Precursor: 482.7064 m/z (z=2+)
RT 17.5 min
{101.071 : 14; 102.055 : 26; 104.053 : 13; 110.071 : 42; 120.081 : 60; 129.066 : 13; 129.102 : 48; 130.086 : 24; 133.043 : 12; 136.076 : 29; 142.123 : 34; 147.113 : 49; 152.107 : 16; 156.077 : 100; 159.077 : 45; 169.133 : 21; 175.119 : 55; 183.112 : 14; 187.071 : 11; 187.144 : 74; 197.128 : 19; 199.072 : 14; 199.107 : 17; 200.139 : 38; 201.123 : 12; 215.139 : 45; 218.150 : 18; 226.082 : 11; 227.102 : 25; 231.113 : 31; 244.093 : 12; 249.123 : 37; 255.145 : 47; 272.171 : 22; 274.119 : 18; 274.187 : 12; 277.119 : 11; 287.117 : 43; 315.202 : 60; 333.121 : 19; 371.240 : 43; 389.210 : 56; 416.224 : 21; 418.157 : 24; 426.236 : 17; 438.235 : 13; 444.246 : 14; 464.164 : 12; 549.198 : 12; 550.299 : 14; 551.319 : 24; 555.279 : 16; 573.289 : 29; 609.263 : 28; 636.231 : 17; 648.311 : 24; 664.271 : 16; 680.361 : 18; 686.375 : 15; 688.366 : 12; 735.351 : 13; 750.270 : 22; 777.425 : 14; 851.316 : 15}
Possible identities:
1. LTNSMMMH (prob. 99%)
PTMs: none | Calculated monoisotopic mass: 963.3976 Da | Bonds covered: 7 of 7 | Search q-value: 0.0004 | Protein: Small ribosomal subunit protein uS7 (RPS5, P46782) | Protein positions: 72-79 | Organism: Homo sapiens | Neutral mass: 963.398 Da | Peptide ends: one end was not made by the enzyme | Stretches of unproven order: none
Annotation:
104.053 imm. M
110.071 imm. H
156.077 y1
187.144 a2
197.128 b2-H2O
215.139 b2
287.117 y2
333.121 int(NSM)
418.157 y3
464.164 int(NSMM)
549.198 y4
636.231 y5
750.270 y6
851.316 y7

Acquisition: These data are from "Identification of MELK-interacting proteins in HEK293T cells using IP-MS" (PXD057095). The sample derives from Homo sapiens. Recorded for this sample: strain: HEK293T; material: cell lysate; extract: anti-FLAG immunoprecipitate, 3×FLAG peptide eluate; time: 48 h after transfection. For digestion, trypsin was used. Mass spectrometer: Q Exactive HF. Fragmentation method: HCD.